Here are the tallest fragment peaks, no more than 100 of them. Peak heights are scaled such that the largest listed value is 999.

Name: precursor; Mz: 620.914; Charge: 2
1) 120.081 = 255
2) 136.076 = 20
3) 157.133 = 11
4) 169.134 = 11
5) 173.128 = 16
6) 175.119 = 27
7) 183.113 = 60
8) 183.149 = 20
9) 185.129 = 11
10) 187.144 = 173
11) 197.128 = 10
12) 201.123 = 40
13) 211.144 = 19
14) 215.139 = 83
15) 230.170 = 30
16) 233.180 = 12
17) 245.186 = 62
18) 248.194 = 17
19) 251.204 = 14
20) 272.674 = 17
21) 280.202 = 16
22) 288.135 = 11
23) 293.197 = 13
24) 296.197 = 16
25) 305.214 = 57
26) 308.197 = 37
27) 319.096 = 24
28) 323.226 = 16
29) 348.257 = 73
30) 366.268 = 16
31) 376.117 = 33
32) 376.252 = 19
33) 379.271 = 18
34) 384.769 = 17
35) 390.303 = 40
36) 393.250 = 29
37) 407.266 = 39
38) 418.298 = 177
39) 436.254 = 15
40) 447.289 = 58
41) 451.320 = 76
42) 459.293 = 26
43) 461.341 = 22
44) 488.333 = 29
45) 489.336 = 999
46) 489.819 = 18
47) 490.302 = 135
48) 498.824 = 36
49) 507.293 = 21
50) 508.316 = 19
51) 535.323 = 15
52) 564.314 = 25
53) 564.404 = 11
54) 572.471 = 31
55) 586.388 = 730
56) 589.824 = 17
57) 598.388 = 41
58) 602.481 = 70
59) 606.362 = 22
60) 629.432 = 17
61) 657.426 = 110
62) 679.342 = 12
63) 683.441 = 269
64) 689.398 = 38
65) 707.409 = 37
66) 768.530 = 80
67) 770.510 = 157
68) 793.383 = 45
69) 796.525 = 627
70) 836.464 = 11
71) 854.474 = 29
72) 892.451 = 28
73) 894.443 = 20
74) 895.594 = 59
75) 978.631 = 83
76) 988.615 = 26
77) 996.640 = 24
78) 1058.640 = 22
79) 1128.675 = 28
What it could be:
  [+304.2071]-LAPPLVTLL (confidence 99%)
Elemental formula: C54[13C]7H106N10[15N]2O14
Calculated monoisotopic mass: 1239.8127 Da
Backbone bonds with an ion: 7 of 8
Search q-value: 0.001
Precursor neutral mass: 1239.813 Da
Termini: one end was not made by the enzyme
Order not shown by the fragments: none
Peaks accounted for: {"internal VT-CO": 173.128, "internal VT-H2O": 183.113, "internal PL-CO": 183.149, "internal TL-CO": 187.144, "internal TL-H2O": 197.128, "internal VT": 201.123, "internal PL": 211.144, "internal TL": 215.139, "y2": 245.186, "intact tag": 305.214, "internal PPL": 308.197, "a1": 390.303, "internal PPLV": 407.266, "b1": 418.298, "a2": 461.341, "b2": 489.336, "internal PPLVT": 508.316, "b3": 586.388, "b4": 683.441, "a5": 768.530, "b5": 796.525, "b6": 895.594, "b7-H2O": 978.631, "b7": 996.640}

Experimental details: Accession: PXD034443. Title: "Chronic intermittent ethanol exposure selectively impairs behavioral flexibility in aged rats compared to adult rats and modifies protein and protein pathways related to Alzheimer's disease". This one is from Rattus norvegicus. Recorded for this sample: material: hippocampus; time: young adult (8 weeks old at start); tmt mix: ethanol gavage and water gavage rats; fraction: 20. Protease: trypsin. Mass spectrometer: Q Exactive HF.